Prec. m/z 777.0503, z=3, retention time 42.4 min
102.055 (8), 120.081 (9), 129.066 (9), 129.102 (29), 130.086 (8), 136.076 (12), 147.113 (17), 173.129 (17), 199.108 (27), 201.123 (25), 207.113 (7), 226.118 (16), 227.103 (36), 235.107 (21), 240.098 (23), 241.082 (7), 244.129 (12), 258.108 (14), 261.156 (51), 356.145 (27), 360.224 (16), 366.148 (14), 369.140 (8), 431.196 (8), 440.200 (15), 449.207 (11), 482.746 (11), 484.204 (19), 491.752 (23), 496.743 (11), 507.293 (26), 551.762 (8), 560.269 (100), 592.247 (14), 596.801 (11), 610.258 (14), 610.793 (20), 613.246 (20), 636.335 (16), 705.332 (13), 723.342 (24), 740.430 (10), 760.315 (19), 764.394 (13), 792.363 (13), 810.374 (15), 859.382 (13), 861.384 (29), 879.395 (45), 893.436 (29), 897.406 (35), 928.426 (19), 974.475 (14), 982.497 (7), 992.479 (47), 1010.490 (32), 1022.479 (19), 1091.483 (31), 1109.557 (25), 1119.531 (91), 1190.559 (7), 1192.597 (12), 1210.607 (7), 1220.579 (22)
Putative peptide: EQQSHLSSIVTPEEQEFVNK
ID confidence: 0.99
Other contenders: n/a
Modifications: none
Monoisotopic mass: 2328.1234 Da
Error: +2.4 ppm
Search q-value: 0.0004
Protein match: Aggrecan core protein (Acan, Q61282)
Location: 1952-1971
Measured neutral mass: 2328.129 Da
Residues the ladder does not order: E1-Q2, Q3-H5
Fragment assignments:
147.113 y1
261.156 y2
360.224 y3
507.293 y4
636.335 y5
764.394 y6
893.436 y7
1022.479 y8
1119.531 y9
560.269 y9 2+
1220.579 y10
610.793 y10 2+
258.108 b2
610.258 b5
723.342 b6
810.374 b7
897.406 b8
449.207 b8 2+
1010.490 b9
1109.557 b10
1210.607 b11
129.102 y1-H2O
130.086 y1-NH3
244.129 y2-NH3
551.762 y9-NH3 2+
240.098 b2-H2O
241.082 b2-NH3
369.140 b3-NH3
592.247 b5-H2O
705.332 b6-H2O
792.363 b7-H2O
879.395 b8-H2O
440.200 b8-H2O 2+
992.479 b9-H2O
496.743 b9-H2O 2+
1192.597 b11-H2O
596.801 b11-H2O 2+
102.055 a1
982.497 a9
173.129 LS-CO internal
199.108 TP internal
201.123 LS internal
227.103 PE internal
356.145 PEE internal
484.204 PEEQ internal
613.246 PEEQE internal
760.315 PEEQEF internal
120.081 F immonium

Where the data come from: This one is from Mus musculus. Sample conditions: treatment: pulsed SILAC heavy lysine diet. Peptides were produced with trypsin as the protease. The fragments were produced by HCD.